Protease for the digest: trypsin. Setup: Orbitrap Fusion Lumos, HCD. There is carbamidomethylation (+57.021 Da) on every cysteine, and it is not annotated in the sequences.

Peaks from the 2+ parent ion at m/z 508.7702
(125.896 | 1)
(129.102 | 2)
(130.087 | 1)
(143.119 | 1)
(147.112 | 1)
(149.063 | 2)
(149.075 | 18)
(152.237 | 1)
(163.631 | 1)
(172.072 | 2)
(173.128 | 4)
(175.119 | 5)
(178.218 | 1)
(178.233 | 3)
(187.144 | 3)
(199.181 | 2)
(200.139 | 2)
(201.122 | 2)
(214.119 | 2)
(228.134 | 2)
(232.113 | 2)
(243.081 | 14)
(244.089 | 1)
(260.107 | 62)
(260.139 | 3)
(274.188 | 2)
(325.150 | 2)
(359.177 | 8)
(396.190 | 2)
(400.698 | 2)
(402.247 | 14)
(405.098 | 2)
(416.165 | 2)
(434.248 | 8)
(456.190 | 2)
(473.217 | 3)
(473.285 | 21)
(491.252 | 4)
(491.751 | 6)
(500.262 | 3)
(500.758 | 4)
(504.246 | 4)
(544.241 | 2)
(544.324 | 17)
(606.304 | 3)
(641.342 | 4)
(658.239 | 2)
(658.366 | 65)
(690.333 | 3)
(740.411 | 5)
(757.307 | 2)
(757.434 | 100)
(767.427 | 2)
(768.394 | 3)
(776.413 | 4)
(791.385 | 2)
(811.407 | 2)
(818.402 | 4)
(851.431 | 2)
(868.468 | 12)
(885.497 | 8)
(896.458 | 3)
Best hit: MQVNAAGAVR [secure]
Mods: none
Chemical formula: C41H73N15O13S
Calculated monoisotopic mass: 1015.5233 Da
Matched intensity: 76%
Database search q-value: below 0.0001
Residues the ladder does not order: G7-A8
What each peak is: y1 175.12 | int(QV-CO) 200.14 | int(VN) 214.12 | int(QV) 228.13 | a2 232.11 | b2-NH3 243.08 | b2 260.11 | y2 274.19 | b3 359.18 | y4 402.25 | b4-NH3 456.19 | b4 473.22 | y5 473.29 | prec-NH3(2+) 500.26 | y6 544.32 | y7-NH3 641.34 | y7 658.37 | y8-NH3 740.41 | y8 757.43 | y9-NH3 868.47 | y9 885.50